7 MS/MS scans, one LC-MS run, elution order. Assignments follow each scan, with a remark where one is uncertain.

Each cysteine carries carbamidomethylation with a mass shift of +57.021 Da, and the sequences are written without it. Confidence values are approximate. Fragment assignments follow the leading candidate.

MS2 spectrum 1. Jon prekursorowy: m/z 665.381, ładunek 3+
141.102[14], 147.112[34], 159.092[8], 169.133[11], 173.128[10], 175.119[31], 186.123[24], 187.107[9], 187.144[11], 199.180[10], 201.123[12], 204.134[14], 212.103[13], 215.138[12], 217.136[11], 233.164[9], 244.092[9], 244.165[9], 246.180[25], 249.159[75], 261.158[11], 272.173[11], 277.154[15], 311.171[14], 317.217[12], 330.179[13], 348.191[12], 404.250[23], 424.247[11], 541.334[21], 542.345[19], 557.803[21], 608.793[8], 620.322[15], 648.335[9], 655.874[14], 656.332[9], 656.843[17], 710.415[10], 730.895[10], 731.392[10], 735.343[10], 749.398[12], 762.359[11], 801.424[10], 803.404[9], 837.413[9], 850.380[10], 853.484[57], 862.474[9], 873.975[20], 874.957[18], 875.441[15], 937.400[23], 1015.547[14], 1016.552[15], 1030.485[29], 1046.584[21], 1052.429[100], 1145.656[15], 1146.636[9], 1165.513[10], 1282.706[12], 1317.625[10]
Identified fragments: 147.112 (y1 +K), 246.180 (y2 +V), 1046.584 (y9), 1145.656 (y10 +V), 1282.706 (y11 +H), 853.484 (y15²⁺), 710.415 (b7), 424.247 (b8²⁺ +H), 873.975 (b16²⁺), 1016.552 (b10-NH3), 311.171 (int PNV)
Best match: TGKPNVIHVSLSLREDVK picked at isotope +2 (prob. 90%)
Bonds covered: 6 of 17; Organism: Nasonia vitripennis

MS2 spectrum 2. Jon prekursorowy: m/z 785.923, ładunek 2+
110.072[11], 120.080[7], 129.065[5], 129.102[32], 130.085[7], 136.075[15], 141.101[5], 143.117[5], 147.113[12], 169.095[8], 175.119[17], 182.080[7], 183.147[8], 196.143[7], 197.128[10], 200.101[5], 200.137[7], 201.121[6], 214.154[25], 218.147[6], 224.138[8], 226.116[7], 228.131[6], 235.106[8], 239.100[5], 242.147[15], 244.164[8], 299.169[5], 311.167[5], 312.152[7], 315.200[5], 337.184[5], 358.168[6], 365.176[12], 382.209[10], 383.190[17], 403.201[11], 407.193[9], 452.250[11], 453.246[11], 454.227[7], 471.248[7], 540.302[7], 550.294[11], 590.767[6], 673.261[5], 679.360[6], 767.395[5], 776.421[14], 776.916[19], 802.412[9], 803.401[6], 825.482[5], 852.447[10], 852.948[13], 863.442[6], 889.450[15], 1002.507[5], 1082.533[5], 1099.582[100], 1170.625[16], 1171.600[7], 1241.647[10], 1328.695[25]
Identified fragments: 175.119 (y1 +R), 403.201 (y3 +NN), 802.412 (y7), 889.450 (y8 +S), 1099.582 (y10 +PL), 550.294 (y10²⁺), 1170.625 (y11 +A), 1241.647 (y12 +A), 1328.695 (y13 +S), 242.147 (b2 +QL), 471.248 (b5 +SAA), 224.138 (b2-H2O), 311.167 (b3-H2O), 312.152 (b3-NH3), 382.209 (b4-H2O), 383.190 (b4-NH3), 453.246 (b5-H2O), 454.227 (b5-NH3), 214.154 (a2), 776.421 (precursor-H2O²⁺), 776.916 (precursor-NH3²⁺), 141.101 (int AP-CO), 169.095 (int AP), 200.101 (int QA), 200.137 (int IN-CO), 201.121 (int LS), 228.131 (int IN), 299.169 (int AIN)
Best match: QLSAAPLSSQAINNR picked at isotope +1 (prob. 99%)
Bonds covered: 8 of 14

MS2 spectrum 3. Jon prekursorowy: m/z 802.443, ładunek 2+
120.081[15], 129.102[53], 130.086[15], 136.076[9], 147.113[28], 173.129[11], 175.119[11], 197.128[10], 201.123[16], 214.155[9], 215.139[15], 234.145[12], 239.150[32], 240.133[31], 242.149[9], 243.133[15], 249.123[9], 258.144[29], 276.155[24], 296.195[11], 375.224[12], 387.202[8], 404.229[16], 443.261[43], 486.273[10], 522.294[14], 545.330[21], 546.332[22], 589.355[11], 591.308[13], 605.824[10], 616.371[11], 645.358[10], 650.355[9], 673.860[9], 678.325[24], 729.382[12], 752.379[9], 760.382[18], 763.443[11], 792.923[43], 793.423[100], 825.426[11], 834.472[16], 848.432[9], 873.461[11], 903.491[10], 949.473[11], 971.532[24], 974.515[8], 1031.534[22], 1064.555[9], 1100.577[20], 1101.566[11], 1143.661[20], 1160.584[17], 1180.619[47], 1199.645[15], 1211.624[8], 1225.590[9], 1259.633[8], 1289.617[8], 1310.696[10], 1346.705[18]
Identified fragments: 147.113 (y1 +K), 276.155 (y2 +E), 375.224 (y3 +V), 522.294 (y4 +F), 650.355 (y5 +Q), 763.443 (y6 +L), 834.472 (y7 +A), 971.532 (y8 +H), 486.273 (y8²⁺), 1100.577 (y9 +E), 1199.645 (y10 +V), 1346.705 (y11 +F), 673.860 (y11²⁺), 404.229 (b3 +QKF), 129.102 (y1-H2O), 130.086 (y1-NH3), 258.144 (y2-H2O), 239.150 (b2-H2O), 240.133 (b2-NH3), 387.202 (b3-NH3), 752.379 (b6-NH3), 1064.555 (b9-NH3), 1211.624 (b10-NH3), 605.824 (b10-H2O²⁺), 1310.696 (b11-NH3), 792.923 (precursor-H2O²⁺), 793.423 (precursor-NH3²⁺), 214.155 (int LQ-CO), 242.149 (int LQ), 120.081 (imm F)
Best match: QKFVEHALQFVEK picked at isotope +1 (prob. 99%)
Bonds covered: 11 of 12; Organism: Nasonia vitripennis

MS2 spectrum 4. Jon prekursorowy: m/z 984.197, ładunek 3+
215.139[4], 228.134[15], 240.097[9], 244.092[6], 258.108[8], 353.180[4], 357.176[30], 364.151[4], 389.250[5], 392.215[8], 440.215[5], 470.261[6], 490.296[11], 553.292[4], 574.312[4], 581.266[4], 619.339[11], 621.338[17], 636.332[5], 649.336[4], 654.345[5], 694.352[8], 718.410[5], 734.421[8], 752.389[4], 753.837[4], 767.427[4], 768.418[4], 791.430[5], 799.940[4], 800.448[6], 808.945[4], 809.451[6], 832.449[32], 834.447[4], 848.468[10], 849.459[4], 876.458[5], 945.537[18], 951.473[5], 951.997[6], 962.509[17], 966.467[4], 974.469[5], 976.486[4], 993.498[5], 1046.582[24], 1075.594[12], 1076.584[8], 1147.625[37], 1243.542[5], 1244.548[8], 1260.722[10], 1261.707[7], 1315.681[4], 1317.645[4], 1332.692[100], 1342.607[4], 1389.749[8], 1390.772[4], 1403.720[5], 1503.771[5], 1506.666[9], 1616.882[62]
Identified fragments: 654.345 (y5), 767.427 (y6 +I), 490.296 (y8²⁺ +LV), 244.092 (b2 +EN), 357.176 (b3 +I), 470.261 (b4 +L), 1147.625 (b21²⁺), 636.332 (y5-H2O), 849.459 (y7-NH3), 1075.594 (y9-H2O), 1076.584 (y9-NH3), 752.389 (b7-NH3), 976.486 (b18-NH3²⁺)
Best match: ENILVEADNTASTLRQVNLVIRHGER picked at isotope +3 (prob. 45%) or ENILVEADNTASTLRQVN[Deamidated]LVIRHGER picked at isotope +2 (prob. 5%)

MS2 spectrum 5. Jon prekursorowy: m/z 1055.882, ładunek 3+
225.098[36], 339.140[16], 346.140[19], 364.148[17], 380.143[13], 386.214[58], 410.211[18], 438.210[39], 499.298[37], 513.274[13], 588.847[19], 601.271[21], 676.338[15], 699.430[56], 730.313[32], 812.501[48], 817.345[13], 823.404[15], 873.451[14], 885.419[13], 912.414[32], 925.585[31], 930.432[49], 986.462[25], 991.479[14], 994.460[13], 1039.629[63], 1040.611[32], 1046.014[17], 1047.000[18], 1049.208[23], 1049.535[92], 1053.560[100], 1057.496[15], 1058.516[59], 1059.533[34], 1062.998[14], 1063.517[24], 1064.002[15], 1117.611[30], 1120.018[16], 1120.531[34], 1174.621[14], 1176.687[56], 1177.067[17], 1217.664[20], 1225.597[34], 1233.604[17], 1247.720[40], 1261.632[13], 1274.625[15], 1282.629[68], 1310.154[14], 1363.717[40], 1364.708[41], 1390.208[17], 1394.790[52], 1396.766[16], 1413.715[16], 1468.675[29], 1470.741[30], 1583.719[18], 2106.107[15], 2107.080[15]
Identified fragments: 386.214 (y3 +PNR), 499.298 (y4 +L), 812.501 (y7 +LTV), 925.585 (y8 +I), 1039.629 (y9 +N), 1176.687 (y10 +H), 588.847 (y10²⁺), 1247.720 (y11 +A), 1394.790 (y12 +F), 2106.107 (y19), 1053.560 (y19²⁺), 1117.611 (y20²⁺ +K), 1217.664 (y22²⁺ +SL), 1363.717 (y24²⁺ +YE), 225.098 (b2 +HS), 339.140 (b3 +N), 438.210 (b4 +V), 601.271 (b5 +Y), 730.313 (b6 +E), 817.345 (b7 +S), 930.432 (b8 +L), 1058.516 (b9 +K), 885.419 (b16²⁺), 1062.998 (b19²⁺ +FAH), 1120.018 (b20²⁺ +N), 912.414 (b8-H2O), 1225.597 (b11-NH3), 1468.675 (b13-NH3), 1274.625 (b23-H2O²⁺), 410.211 (a4), 1049.208 (precursor-H2O³⁺), 1049.535 (precursor-NH3³⁺), 380.143 (int YES)
Best match: HSNVYESLKPSNEGNIFAHNILTVLPNR picked at isotope +2 (prob. 99%)
Bonds covered: 16 of 27; Organism: Nasonia vitripennis

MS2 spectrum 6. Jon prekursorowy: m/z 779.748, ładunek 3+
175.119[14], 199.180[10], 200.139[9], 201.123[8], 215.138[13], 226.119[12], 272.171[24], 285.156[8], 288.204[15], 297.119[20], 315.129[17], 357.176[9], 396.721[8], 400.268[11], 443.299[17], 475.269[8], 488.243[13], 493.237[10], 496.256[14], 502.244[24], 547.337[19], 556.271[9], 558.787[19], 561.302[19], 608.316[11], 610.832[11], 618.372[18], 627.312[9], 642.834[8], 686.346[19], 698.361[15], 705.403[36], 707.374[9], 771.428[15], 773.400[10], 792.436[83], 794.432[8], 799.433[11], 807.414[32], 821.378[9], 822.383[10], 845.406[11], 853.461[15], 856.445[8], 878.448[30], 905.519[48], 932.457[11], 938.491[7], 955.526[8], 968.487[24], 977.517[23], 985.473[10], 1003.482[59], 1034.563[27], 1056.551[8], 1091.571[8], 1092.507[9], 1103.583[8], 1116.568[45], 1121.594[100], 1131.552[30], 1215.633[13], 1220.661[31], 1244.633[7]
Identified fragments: 175.119 (y1 +R), 272.171 (y2 +P), 400.268 (y3 +K), 547.337 (y4 +F), 618.372 (y5 +A), 705.403 (y6 +S), 792.436 (y7 +S), 396.721 (y7²⁺), 905.519 (y8 +L), 1034.563 (y9 +E), 1121.594 (y10 +S), 561.302 (y10²⁺), 1220.661 (y11 +V), 610.832 (y11²⁺), 1091.571 (y21²⁺), 226.119 (b3 +GPA), 556.271 (b6 +SDK), 627.312 (b7 +A), 845.406 (b9 +AF), 1003.482 (b11 +SA), 502.244 (b11²⁺), 1116.568 (b12 +L), 558.787 (b12²⁺), 1215.633 (b13 +V), 608.316 (b13²⁺), 1103.583 (y10-H2O), 985.473 (b11-H2O), 493.237 (b11-H2O²⁺), 642.834 (b14-H2O²⁺), 807.414 (b17-H2O²⁺), 200.139 (int KA), 201.123 (int LS)
Best match: GPASDKAAFSALVSELSSAFKPR picked at isotope +1 (prob. 99%)
Bonds covered: 17 of 22; Organism: Nasonia vitripennis

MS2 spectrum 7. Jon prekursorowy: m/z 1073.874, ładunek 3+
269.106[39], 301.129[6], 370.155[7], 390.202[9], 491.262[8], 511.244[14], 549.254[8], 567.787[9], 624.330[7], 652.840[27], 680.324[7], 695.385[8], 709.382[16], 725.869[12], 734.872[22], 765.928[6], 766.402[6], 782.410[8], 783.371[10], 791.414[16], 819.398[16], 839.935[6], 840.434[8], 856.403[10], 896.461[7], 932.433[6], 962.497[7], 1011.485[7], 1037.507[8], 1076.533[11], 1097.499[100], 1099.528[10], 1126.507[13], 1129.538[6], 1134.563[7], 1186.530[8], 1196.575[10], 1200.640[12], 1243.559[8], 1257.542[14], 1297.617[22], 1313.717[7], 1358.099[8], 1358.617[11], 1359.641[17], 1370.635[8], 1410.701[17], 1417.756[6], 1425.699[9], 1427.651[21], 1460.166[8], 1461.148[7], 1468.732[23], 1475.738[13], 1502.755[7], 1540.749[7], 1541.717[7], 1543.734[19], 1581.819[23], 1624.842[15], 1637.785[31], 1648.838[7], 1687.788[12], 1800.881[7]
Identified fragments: 491.262 (y4), 783.371 (y6 +YE), 896.461 (y7 +I), 1011.485 (y8 +D), 1126.507 (y9 +D), 1257.542 (y10 +M), 1370.635 (y11 +L), 1427.651 (y12 +G), 1540.749 (y13 +L), 1637.785 (y14 +P), 819.398 (y14²⁺), 1475.738 (y27²⁺), 269.106 (b2 +MH), 370.155 (b3 +T), 1468.732 (b14), 734.872 (b14²⁺), 1581.819 (b15 +L), 791.414 (b15²⁺), 839.935 (b16²⁺ +P), 725.869 (b14-H2O²⁺), 782.410 (b15-H2O²⁺), 840.434 (b16²⁺ M+1)
Best match: MHTAYVRPGGVALDLPLGLMDDIYEWASK picked at isotope +1 (prob. 90%)
Bonds covered: 13 of 28; Organism: Nasonia vitripennis

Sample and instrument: Organism of origin: Nasonia vitripennis. Proteomic profiling of heads, legs and testes of Nasonia vitripennis males across four successive pupal stages (white, red-eyed white, bicolor, black nymph), with a focus on testis differentiation. Each tissue and stage was sampled as three independent pools of 64 wasps. The digesting enzyme was trypsin. Instrument = Q Exactive HF.